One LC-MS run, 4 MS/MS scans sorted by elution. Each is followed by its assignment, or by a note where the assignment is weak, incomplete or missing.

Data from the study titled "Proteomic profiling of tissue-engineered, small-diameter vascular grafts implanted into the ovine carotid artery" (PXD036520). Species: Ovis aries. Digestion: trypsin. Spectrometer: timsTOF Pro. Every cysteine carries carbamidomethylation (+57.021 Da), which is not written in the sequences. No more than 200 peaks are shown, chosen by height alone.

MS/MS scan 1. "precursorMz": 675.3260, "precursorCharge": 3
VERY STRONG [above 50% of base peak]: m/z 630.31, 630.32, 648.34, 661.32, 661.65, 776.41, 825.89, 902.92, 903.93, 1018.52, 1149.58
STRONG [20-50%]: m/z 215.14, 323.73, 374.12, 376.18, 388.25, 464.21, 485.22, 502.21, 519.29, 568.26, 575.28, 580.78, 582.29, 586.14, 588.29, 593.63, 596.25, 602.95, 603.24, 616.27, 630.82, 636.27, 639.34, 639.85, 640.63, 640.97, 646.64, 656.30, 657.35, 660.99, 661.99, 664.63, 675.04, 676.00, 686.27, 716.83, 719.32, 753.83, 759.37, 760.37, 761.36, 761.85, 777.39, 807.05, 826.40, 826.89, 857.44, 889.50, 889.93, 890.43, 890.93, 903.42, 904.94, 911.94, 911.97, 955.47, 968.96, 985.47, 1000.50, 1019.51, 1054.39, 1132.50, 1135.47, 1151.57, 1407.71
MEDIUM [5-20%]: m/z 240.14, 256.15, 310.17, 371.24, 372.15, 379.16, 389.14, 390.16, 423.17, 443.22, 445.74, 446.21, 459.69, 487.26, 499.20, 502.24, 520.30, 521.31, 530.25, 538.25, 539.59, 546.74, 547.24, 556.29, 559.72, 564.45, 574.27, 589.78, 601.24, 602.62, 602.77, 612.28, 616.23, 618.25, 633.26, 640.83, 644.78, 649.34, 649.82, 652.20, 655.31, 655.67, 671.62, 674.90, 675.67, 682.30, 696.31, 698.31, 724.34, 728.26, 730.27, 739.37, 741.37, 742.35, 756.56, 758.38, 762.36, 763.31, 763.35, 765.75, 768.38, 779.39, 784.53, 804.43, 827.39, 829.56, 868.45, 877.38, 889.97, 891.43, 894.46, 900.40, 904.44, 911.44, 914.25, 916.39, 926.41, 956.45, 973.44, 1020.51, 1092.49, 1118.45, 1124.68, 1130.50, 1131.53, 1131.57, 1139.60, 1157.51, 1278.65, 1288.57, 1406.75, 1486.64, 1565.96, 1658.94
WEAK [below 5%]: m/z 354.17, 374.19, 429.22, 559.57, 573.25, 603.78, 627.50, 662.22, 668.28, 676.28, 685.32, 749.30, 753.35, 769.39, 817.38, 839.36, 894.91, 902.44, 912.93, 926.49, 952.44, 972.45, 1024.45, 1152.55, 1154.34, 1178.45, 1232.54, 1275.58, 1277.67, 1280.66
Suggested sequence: no peptide assigned

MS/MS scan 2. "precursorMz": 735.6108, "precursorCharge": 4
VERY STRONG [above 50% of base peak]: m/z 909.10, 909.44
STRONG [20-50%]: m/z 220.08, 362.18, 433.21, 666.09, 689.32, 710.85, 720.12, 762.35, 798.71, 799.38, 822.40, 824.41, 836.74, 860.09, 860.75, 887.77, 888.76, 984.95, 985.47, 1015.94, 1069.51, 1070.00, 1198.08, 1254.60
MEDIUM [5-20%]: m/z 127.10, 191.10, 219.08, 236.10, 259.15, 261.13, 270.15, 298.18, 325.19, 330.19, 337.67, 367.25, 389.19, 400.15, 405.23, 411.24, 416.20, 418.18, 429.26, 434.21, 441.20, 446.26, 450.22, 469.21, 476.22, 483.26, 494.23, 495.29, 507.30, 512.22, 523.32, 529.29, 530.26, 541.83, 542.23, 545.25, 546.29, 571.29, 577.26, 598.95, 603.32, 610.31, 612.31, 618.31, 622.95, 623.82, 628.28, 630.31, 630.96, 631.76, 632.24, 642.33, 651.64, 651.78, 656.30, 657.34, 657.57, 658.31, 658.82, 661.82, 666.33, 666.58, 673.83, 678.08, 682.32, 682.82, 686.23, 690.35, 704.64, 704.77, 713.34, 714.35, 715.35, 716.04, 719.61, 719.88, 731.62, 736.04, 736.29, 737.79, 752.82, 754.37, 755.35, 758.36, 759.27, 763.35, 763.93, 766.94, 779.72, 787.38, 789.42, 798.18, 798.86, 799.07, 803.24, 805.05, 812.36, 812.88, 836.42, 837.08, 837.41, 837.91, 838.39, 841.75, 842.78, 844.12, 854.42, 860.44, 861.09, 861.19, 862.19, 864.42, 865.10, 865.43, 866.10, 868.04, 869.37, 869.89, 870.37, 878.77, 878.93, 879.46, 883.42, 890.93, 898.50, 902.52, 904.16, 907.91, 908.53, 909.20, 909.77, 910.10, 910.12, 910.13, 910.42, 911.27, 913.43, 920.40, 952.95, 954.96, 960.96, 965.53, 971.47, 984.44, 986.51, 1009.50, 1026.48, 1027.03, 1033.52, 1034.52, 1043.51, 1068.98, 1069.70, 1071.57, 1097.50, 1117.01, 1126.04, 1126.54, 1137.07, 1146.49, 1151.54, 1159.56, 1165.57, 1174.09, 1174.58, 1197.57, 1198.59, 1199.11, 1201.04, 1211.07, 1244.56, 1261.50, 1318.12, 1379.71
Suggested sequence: no confident match

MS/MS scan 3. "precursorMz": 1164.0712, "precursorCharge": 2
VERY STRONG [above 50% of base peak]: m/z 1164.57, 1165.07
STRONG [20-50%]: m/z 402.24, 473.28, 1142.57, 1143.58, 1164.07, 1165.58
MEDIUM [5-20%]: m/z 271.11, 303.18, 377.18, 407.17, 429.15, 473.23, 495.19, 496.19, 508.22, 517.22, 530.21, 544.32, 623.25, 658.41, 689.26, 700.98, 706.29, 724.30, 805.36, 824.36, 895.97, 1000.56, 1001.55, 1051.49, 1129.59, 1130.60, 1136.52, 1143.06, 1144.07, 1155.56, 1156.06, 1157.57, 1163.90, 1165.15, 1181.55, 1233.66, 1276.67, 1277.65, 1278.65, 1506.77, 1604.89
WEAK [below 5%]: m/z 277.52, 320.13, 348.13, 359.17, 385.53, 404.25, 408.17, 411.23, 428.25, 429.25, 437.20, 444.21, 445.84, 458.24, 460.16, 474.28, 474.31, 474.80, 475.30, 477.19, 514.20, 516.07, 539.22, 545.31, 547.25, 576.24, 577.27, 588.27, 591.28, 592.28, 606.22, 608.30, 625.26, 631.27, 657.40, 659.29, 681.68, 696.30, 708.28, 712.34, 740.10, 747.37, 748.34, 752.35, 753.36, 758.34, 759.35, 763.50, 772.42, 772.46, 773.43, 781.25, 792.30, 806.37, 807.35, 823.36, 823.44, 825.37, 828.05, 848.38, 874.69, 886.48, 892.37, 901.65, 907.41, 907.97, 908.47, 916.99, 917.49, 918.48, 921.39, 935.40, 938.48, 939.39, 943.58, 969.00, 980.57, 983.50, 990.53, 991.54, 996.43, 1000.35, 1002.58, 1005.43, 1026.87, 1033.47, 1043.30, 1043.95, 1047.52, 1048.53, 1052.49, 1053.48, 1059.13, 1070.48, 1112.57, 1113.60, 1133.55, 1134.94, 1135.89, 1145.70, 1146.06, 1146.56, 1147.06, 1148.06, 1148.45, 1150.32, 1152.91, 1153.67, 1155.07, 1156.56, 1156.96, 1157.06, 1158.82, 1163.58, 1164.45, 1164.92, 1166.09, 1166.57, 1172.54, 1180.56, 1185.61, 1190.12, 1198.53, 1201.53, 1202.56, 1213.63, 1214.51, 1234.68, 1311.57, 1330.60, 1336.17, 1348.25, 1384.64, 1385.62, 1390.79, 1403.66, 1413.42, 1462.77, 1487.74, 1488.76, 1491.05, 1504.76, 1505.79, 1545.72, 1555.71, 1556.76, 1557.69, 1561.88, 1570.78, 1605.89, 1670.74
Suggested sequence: TDMFQTVDLFEGK[+43.0058]DLAAVQR (prob. 0.90)
PTMs: carbamylation on K13; Cleavages seen: 14 of 19
Peak assignments: {"1164.57": "precursor 2+ M+1", "1165.07": "precursor 2+ M+2", "1164.07": "precursor 2+", "1165.58": "precursor 2+ M+3", "473.28": "y4", "402.24": "y3", "1000.56": "y9", "1129.59": "y10", "303.18": "y2", "623.25": "b5", "1155.56": "precursor-NH3 2+", "1001.55": "y9 M+1", "1276.67": "y11", "1051.49": "b9", "805.36": "b7-H2O", "1156.06": "precursor-NH3 2+ M+1", "544.32": "y5", "706.29": "b6-H2O", "377.18": "internal FQT", "495.19": "b4", "1130.60": "y10 M+1", "508.22": "internal MFQT", "724.30": "b6", "907.97": "y16-H2O 2+", "1157.06": "precursor-NH3 2+ M+3", "917.49": "y16 2+ M+1", "823.36": "b7", "320.13": "a3", "348.13": "b3", "908.47": "y16-H2O 2+ M+1", "1047.52": "y18-NH3 2+", "1155.07": "precursor-H2O 2+", "1198.53": "b10", "916.99": "y16 2+", "696.30": "a6", "1156.56": "precursor-NH3 2+ M+2", "772.42": "y7", "990.53": "y17 2+", "1052.49": "b9 M+1", "1555.71": "b13", "657.40": "y6", "606.22": "b5-NH3", "474.28": "y4 M+1", "1180.56": "b10-H2O", "773.43": "y7 M+1", "1487.74": "y13-NH3", "1033.47": "b9-H2O", "1112.57": "y10-NH3", "1504.76": "y13", "1670.74": "b14"}

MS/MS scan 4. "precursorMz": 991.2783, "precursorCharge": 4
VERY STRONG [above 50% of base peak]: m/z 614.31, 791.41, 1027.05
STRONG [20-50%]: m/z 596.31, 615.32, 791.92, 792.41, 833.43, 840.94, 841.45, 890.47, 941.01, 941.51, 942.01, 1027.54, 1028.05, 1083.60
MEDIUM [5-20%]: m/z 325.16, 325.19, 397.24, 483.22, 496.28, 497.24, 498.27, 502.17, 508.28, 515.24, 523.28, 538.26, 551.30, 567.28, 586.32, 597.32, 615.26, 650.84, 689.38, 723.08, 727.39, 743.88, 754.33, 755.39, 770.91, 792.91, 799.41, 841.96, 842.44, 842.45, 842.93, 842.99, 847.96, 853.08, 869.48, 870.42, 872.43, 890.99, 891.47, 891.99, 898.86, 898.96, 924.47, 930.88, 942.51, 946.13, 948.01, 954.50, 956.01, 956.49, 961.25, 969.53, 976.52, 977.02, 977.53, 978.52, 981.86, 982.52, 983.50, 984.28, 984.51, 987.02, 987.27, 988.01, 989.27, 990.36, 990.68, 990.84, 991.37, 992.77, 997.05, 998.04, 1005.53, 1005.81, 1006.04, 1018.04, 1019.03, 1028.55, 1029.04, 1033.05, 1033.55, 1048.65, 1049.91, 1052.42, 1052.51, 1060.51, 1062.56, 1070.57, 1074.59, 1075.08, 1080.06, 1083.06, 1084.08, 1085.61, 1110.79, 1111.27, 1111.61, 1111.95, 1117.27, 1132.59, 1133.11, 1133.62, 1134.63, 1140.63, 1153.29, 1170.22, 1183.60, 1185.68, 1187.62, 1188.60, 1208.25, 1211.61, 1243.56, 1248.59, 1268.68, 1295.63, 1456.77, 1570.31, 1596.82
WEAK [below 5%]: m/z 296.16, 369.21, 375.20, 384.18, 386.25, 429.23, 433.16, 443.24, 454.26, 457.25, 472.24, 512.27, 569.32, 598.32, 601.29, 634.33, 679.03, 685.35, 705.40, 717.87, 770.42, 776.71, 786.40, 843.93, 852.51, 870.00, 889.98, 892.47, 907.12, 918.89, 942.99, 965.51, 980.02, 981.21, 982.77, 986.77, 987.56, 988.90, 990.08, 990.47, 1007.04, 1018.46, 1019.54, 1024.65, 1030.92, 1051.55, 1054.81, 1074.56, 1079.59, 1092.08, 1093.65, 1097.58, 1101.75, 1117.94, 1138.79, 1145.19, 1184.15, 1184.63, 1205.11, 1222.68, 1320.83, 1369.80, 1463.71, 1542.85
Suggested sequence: VGSAADIPINISETDLSLLTATVVPPSGREEPCLLK[+43.0058]R (prob. 0.35)
Peak assignments: {"614.31": "b7", "791.41": "y13 2+", "1027.05": "y18 2+", "840.94": "y14 2+", "596.31": "b7-H2O", "890.47": "y15 2+", "841.45": "y14 2+ M+1", "941.51": "y7-NH3", "615.32": "b7 M+1", "792.41": "y13 2+ M+2", "941.01": "y16 2+", "791.92": "y13 2+ M+1", "1083.60": "y19 2+", "1027.54": "y18 2+ M+1", "1028.05": "y18 2+ M+2", "976.52": "y17 2+", "987.02": "precursor-NH3 4+", "977.02": "y17 2+ M+1", "841.96": "y14 2+ M+2", "586.32": "a7", "1596.82": "b16", "942.51": "y7-NH3 M+1", "1028.55": "y18 2+ M+3", "483.22": "b6-H2O", "325.19": "internal PIN", "977.53": "y17 2+ M+2", "792.91": "y13 2+ M+3", "1074.59": "y19-H2O 2+", "1018.04": "y18-H2O 2+", "650.84": "y10 2+", "987.27": "precursor-NH3 4+ M+1", "685.35": "y11-H2O 2+", "433.16": "internal SETD", "986.77": "precursor-H2O 4+"}